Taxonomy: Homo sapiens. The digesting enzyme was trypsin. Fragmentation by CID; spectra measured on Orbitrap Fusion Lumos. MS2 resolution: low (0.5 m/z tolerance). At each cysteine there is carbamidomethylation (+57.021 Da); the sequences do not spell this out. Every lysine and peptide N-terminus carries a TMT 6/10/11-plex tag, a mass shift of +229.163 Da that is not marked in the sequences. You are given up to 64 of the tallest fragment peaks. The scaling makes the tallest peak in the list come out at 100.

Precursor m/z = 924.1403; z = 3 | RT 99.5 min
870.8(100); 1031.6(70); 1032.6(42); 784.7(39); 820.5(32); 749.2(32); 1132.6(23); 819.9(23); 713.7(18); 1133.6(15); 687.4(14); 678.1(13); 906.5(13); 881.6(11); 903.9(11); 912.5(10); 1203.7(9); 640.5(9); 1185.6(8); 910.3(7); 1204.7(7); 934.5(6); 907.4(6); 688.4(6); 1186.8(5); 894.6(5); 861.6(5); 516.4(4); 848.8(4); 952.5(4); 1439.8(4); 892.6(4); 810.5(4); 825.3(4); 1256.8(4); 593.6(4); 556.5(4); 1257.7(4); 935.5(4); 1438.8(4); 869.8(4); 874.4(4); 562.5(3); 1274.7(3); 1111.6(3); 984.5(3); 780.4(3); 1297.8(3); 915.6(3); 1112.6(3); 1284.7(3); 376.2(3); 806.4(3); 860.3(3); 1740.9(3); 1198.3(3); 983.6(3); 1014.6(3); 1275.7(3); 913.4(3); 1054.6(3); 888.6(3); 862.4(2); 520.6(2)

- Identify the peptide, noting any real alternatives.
  EGEAAPGAAGASVGAAAATPGAEDWK, probability 99%

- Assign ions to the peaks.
  - y1, 376.2
- y7++, 516.4
- y2, 562.5
- b13-H2O++, 640.5
- b14++, 678.1
- b5, 687.4
- b5 isotope, 688.4
- b15++, 713.7
- b16++, 749.2
- b17++, 784.7
- y4, 806.4
- b18++, 819.9
- b19-H2O++, 861.6
- b19++, 870.8
- b8, 912.5
- b8 isotope, 913.4
- y6, 934.5
- y6 isotope, 935.5
- b9, 983.6
- y7-NH3, 1014.6
- y7, 1031.6
- y7 isotope, 1032.6
- b11, 1111.6
- y8, 1132.6
- y8 isotope, 1133.6
- y9-H2O, 1185.6
- y9-H2O isotope, 1186.8
- y9, 1203.7
- y9 isotope, 1204.7
- y10-H2O, 1256.8
- y10, 1274.7
- y10 isotope, 1275.7
- b13, 1297.8

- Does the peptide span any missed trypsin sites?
  The peptide contains none.